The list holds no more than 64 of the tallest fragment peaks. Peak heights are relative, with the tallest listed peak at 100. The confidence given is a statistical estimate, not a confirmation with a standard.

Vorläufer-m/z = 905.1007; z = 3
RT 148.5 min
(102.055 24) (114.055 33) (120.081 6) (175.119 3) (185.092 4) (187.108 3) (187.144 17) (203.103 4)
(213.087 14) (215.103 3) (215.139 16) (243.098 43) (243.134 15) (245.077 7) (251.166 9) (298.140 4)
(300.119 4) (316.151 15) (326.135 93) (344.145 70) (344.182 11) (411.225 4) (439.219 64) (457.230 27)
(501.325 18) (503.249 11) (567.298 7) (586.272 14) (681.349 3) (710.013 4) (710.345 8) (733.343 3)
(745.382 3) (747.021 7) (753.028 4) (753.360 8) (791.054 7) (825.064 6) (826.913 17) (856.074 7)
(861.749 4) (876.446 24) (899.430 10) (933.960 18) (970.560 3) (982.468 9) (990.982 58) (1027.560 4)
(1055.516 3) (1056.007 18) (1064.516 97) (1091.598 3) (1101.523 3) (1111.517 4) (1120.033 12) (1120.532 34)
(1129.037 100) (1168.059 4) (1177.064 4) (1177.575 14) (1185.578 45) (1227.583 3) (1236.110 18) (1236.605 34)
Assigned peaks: 102.055 immonium E; 114.055 b1; 120.081 immonium F; 175.119 y1; 187.144 internal-TL-CO; 215.103 a2; 215.139 internal-TL; 243.098 b2; 243.134 internal-LE; 251.166 y4++; 316.151 a3; 326.135 b3-H2O; 344.145 b3; 344.182 internal-ETL; 439.219 b4-H2O; 457.230 b4; 501.325 y4; 503.249 y9++; 567.298 y10++; 586.272 b5; 681.349 y12++; 733.343 b6; 745.382 y13++; 826.913 y14++; 876.446 y15++; 899.430 precursor-NH3+++; 933.960 y16++; 982.468 y17-NH3++; 990.982 y17++; 1055.516 y18-H2O++; 1056.007 y18-NH3++; 1064.516 y18++; 1120.033 y19-H2O++; 1120.532 y19-NH3++; 1129.037 y19++; 1177.064 y20-NH3++; 1185.578 y20++; 1227.583 y21-NH3++; 1236.110 y21++; 1236.605 y21++ isotope
Peptide matches:
1. (ac)-AETLEFNDVYQEVKGSMNDGRLR	99%
Modifications: acetylation on the N-terminus | Elemental formula: C115H181N33O41S | Theoretical neutral mass: 2712.2813 Da | Mass error: -0.4 ppm | Matched intensity: 88% | Bonds covered: 15 of 22 | Residues whose order the peaks leave open: E12-V13, G15-D19, G20-L22

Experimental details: Sample species: Homo sapiens. The enzyme used for digestion was trypsin. Tandem mass spectra were obtained by HCD.